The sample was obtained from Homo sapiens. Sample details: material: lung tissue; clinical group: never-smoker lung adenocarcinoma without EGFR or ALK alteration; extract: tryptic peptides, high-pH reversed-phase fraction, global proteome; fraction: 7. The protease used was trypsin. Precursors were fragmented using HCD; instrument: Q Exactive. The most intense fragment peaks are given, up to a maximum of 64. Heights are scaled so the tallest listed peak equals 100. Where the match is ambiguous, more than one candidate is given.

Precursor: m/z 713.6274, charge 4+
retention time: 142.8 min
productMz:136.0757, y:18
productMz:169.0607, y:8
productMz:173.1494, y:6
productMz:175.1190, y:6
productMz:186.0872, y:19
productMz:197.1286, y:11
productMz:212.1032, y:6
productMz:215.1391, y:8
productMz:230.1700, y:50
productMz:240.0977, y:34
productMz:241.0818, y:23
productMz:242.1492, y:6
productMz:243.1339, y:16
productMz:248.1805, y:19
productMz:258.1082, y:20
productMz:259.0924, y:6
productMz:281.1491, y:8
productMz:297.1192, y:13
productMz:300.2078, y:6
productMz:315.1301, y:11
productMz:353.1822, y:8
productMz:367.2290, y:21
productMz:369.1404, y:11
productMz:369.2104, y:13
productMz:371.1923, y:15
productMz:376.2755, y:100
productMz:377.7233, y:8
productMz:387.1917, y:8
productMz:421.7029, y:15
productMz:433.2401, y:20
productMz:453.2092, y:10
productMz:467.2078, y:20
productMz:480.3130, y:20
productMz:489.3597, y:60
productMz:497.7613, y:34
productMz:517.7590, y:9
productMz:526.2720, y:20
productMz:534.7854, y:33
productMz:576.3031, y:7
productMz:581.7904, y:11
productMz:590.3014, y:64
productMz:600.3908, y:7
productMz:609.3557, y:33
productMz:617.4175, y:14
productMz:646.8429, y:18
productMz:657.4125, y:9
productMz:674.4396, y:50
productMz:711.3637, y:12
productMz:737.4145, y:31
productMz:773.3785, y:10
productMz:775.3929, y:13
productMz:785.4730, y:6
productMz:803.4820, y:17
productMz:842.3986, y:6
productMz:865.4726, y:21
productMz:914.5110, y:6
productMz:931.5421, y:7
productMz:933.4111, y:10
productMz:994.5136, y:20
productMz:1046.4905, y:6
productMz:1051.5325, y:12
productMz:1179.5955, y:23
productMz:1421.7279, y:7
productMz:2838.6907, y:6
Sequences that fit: {"(tmt)-HLEQQEGQLEQLEEQEGQLK(tmt)": "99%"}
Monoisotopic mass: 2850.4765 Da
Precursor error: +1.4 ppm
Bonds covered: 17 of 19
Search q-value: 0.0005
Species: Homo sapiens
Observed mass: 2850.480 Da
Marked peaks:
int(GQ): 186.09
int(LE-CO): 215.14
tag ion: 230.17
int(EQ-H2O): 240.10
int(EE-H2O): 241.08
int(QL): 242.15
int(LE): 243.13
int(EQ): 258.11
int(EE): 259.09
int(QEG-H2O): 297.12
int(QEG): 315.13
int(LEQ-H2O): 353.18
b1: 367.23
b4++: 369.21
int(LEQ): 371.19
y1: 376.28
b5++: 433.24
b2: 480.31
y2: 489.36
b6++: 497.76
b7-NH3++: 517.76
b7++: 526.27
b8-NH3++: 581.79
b8++: 590.30
y3-NH3: 600.39
b3: 609.36
y3: 617.42
b9++: 646.84
y4-NH3: 657.41
y4: 674.44
b10++: 711.36
b4: 737.41
b11++: 775.39
y5-H2O: 785.47
y5: 803.48
b5: 865.47
y6-NH3: 914.51
y6: 931.54
b6: 994.51
b7: 1051.53
b8: 1179.60
b10: 1421.73